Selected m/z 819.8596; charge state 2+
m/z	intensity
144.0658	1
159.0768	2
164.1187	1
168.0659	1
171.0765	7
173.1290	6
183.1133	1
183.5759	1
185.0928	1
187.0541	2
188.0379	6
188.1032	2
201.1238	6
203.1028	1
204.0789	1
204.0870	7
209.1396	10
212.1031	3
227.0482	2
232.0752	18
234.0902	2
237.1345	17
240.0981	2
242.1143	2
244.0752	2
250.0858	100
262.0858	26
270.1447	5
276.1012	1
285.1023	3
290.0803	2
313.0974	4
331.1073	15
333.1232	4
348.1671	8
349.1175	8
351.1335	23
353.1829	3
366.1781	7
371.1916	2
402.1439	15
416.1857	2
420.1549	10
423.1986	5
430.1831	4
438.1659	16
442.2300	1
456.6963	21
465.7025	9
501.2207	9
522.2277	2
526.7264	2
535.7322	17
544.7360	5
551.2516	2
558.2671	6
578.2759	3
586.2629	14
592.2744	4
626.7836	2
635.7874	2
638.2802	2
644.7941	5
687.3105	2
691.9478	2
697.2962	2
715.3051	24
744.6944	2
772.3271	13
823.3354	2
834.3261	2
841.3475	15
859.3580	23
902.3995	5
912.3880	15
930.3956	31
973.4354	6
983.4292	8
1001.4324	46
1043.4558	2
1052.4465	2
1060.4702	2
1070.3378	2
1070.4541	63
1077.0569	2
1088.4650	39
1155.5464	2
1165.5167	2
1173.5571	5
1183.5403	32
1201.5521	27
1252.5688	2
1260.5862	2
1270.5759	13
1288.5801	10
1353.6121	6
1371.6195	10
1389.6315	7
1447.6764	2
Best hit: HVEGYEGSAASISTC(+57.02)A
Assignment confidence: very strong, 99%
PTMs: carbamidomethylation on C15
Theoretical neutral mass: 1637.6992 Da
Mass error: +3.4 ppm
Explained intensity: 87%
Observed mass: 1637.705 Da
Residues whose order the peaks leave open: H1-V2, C15-A16
Explained peaks:
m/z 159.0768: internal SA
m/z 173.1290: internal SI-CO
m/z 183.1133: internal SI-H2O
m/z 201.1238: internal SI
m/z 209.1396: a2
m/z 232.0752: y2-H2O
m/z 234.0902: internal TC(+57.02)-CO
m/z 237.1345: b2
m/z 244.0752: internal TC(+57.02)-H2O
m/z 250.0858: y2
m/z 262.0858: internal TC(+57.02)
m/z 331.1073: internal STC(+57.02)-H2O
m/z 333.1232: y3-H2O
m/z 348.1671: b3-H2O
m/z 349.1175: internal STC(+57.02)
m/z 351.1335: y3
m/z 366.1781: b3
m/z 420.1549: y4-H2O
m/z 423.1986: b4
m/z 430.1831: b8++
m/z 438.1659: y4
m/z 456.6963: b9-H2O++
m/z 465.7025: b9++
m/z 501.2207: b10++
m/z 535.7322: b11-H2O++
m/z 544.7360: b11++
m/z 551.2516: y5
m/z 558.2671: a5
m/z 586.2629: b5
m/z 592.2744: b12-H2O++
m/z 635.7874: b13-H2O++
m/z 638.2802: y6
m/z 644.7941: b13++
m/z 687.3105: a6
m/z 697.2962: b6-H2O
m/z 715.3051: b6
m/z 772.3271: b7
m/z 841.3475: b8-H2O
m/z 859.3580: b8
m/z 902.3995: a9
m/z 912.3880: b9-H2O
m/z 930.3956: b9
m/z 973.4354: a10
m/z 983.4292: b10-H2O
m/z 1001.4324: b10
m/z 1060.4702: a11
m/z 1070.4541: b11-H2O
m/z 1088.4650: b11
m/z 1173.5571: a12
m/z 1183.5403: b12-H2O
m/z 1201.5521: b12
m/z 1260.5862: a13
m/z 1270.5759: b13-H2O
m/z 1288.5801: b13
m/z 1371.6195: b14-H2O
m/z 1389.6315: b14

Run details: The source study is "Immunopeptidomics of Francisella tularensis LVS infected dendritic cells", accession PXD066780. The peptides were measured without protease digestion. MS instrument: Q Exactive.